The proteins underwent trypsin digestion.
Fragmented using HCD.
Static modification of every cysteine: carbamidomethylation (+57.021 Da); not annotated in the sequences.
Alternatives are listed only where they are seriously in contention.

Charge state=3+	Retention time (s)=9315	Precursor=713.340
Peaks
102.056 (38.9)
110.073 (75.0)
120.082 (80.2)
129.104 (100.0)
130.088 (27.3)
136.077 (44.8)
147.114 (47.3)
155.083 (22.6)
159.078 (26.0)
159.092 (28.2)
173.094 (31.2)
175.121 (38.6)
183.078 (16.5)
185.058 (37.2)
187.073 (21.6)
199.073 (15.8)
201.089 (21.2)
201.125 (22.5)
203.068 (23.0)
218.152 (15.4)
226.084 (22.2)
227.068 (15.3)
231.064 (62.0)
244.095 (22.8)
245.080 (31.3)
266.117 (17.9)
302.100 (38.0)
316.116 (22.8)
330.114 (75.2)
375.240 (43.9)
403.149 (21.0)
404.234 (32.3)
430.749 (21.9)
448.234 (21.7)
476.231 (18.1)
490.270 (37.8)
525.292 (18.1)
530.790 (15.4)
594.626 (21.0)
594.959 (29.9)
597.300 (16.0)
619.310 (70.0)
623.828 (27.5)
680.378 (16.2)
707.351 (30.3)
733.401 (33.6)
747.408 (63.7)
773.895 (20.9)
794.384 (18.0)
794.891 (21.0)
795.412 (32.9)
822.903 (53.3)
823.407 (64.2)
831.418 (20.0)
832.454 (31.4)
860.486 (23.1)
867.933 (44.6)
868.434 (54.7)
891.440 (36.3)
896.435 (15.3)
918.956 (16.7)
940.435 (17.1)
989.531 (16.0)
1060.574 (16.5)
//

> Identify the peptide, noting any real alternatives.
ENIHGPWDEAEIKEDLSR
Assignment confidence: probable

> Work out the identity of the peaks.
  102.056 a1
  110.073 Imm-H
  159.092 Imm-W
  175.121 y1
  226.084 b2-18
  227.068 b2-17
  244.095 b2
  316.116 internal-DEA
  375.240 y3
  430.749 y7^2
  476.231 b4-18
  490.270 y4
  530.790 y9^2
  594.626 y15^3
  594.959 y15^3+i
  619.310 y5
  707.351 prec-18^3
  747.408 y6
  794.384 y13^2
  794.891 y13^2+i
  822.903 y14^2
  823.407 y14^2+i
  860.486 y7
  891.440 y15^2
  989.531 y8
  1060.574 y9